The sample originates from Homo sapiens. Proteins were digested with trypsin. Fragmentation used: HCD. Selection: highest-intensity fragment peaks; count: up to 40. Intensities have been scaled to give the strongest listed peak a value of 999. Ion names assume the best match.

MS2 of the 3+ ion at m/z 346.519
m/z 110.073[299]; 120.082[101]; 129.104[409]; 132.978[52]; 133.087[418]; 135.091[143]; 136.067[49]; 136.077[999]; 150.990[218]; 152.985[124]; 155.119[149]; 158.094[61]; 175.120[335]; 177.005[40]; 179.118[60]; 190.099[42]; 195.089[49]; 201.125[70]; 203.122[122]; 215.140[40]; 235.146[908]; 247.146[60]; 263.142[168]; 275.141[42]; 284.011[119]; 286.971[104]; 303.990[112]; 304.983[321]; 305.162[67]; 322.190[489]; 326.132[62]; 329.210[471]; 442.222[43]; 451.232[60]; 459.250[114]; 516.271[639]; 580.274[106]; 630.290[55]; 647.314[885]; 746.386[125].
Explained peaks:
175.120  y1
322.190  y2
459.250  y3
516.271  y4
647.314  y5
746.386  y6
158.094  y1-NH3
305.162  y2-NH3
442.222  y3-NH3
630.290  y5-NH3
275.141  b2-NH3
195.089  internal GH
235.146  internal YV-CO
263.142  internal YV
326.132  internal MGH
110.073  imm H
120.082  imm F
136.077  imm Y
Candidates:
1. KYVMGHFR, confident
Calculated mass: 1036.5277 Da
Intensity explained: 62%
Precursor neutral mass: 1036.535 Da